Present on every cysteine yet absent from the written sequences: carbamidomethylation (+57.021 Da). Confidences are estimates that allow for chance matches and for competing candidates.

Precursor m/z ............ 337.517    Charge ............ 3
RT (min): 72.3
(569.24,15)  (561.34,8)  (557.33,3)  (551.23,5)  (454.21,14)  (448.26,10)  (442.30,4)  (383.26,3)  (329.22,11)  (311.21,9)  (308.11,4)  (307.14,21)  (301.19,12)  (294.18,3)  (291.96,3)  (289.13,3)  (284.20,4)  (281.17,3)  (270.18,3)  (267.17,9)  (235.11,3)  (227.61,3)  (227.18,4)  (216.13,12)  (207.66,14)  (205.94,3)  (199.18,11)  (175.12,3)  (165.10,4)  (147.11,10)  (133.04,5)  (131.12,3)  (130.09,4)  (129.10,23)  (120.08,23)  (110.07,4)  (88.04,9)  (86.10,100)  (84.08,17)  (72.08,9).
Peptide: SKLLDFCK
Chance of being right: 0.99
Modifications: only the fixed ones | Chemical formula: C45H75N11O13S | Bonds covered: 6 of 7 | Precursor neutral mass: 1009.529 Da
Ions assigned:
y1+: 147.11
y2+: 307.14
y3+: 454.21
y3++: 227.61
y4+: 569.24
b2+: 216.13
b3+: 329.22
b4+: 442.30
b5+: 557.33
y1-H2O+: 129.10
y1-NH3+: 130.09
y2-H2O+: 289.13
y4-H2O+: 551.23
b3-H2O+: 311.21
int(LL-CO): 199.18
int(LL): 227.18
int(FC): 308.11
K-NH3 immonium: 84.08
L/I immonium: 86.10
D immonium: 88.04
F immonium: 120.08
C(cam) immonium: 133.04

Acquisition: Organism: Homo sapiens. Sample details: material: glioblastoma cell line cells. Fragmentation was done with HCD.